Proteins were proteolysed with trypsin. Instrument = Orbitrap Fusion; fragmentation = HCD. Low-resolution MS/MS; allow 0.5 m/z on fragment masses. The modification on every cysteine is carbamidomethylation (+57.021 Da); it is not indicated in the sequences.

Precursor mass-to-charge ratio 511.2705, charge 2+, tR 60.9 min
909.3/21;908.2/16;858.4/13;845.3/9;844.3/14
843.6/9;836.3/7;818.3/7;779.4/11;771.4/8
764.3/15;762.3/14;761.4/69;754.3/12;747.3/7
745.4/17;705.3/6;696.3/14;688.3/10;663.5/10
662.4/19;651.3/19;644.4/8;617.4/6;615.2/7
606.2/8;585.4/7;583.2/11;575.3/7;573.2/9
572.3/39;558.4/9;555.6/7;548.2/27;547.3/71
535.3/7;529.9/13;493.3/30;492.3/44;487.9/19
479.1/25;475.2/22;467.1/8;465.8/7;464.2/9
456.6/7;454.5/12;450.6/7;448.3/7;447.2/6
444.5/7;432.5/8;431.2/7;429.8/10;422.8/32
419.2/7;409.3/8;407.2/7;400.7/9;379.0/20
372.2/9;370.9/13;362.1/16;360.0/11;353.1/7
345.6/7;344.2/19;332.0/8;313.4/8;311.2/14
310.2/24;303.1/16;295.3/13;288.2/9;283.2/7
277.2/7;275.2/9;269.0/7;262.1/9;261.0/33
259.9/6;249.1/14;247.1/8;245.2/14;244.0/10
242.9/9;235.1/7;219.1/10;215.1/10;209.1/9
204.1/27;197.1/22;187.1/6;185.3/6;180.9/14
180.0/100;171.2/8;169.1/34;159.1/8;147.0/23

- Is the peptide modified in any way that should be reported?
  Yes. Modification entry: oxidation on M2.

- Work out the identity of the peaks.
  147.0 (y1 +K) | 204.1 (y2 +G) | 303.1 (y3 +V) | 547.3 (y5 +PF) | 662.4 (y6 +D) | 761.4 (y7 +V) | 261.0 (b2 +IM[Oxidation]) | 360.0 (b3 +V) | 475.2 (b4 +D) | 572.3 (b5 +P) | 818.3 (b7 +FV) | 187.1 (y2-17) | 644.4 (y6-18) | 447.2 (a4) | 548.2 (y5 13C) | 573.2 (b5 13C) | 663.5 (y6 13C) | 762.3 (y7 13C)

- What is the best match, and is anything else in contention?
  IM[Oxidation]VDPFVGK (90%)

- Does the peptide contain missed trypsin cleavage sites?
  None.

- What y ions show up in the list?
  y1, y2, y3, y5, y6 and y7.